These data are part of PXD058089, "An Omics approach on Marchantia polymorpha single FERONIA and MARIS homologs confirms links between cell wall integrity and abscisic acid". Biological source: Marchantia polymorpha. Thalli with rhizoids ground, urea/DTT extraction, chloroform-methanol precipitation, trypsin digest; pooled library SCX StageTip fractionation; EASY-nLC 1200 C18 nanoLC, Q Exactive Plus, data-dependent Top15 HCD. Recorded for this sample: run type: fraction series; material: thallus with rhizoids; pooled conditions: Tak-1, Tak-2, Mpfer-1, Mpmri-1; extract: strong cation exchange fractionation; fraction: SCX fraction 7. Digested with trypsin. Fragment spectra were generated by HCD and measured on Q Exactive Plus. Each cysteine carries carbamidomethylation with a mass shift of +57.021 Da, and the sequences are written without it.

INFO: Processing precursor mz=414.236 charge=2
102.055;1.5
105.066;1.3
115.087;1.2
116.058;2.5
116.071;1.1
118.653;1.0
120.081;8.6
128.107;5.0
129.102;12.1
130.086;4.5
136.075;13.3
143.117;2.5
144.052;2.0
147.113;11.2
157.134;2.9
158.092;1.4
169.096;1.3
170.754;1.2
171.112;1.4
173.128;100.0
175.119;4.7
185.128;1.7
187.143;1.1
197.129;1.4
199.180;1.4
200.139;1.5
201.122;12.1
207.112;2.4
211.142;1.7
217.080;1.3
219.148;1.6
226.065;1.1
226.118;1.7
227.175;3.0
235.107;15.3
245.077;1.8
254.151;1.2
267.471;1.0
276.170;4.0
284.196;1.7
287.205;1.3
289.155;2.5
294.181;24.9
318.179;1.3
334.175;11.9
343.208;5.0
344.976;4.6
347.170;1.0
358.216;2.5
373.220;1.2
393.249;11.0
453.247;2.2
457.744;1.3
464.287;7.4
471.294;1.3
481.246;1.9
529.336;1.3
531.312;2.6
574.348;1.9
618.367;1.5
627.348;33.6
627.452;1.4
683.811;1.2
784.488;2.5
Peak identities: 147.113 is y1 +K, 294.181 is y2 +F, 393.249 is y3 +V, 464.287 is y4 +A, 627.348 is y5 +Y, 201.122 is b2 +SI, 129.102 is y1-18, 130.086 is y1-17, 276.170 is y2-18, 173.128 is a2, 143.117 is int. AV-28, 171.112 is int. AV, 207.112 is int. YA-28, 235.107 is int. YA, 318.179 is int. AVF, 334.175 is int. YAV, 481.246 is int. YAVF, 120.081 is immonium F, 136.075 is immonium Y
Candidates:
1. SIYAVFK | almost certain
Modified residues: none
Formula: C41H62N8O10
Calculated mass: 826.4589 Da
Bonds covered: 5 of 6
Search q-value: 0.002
Neutral mass: 826.457 Da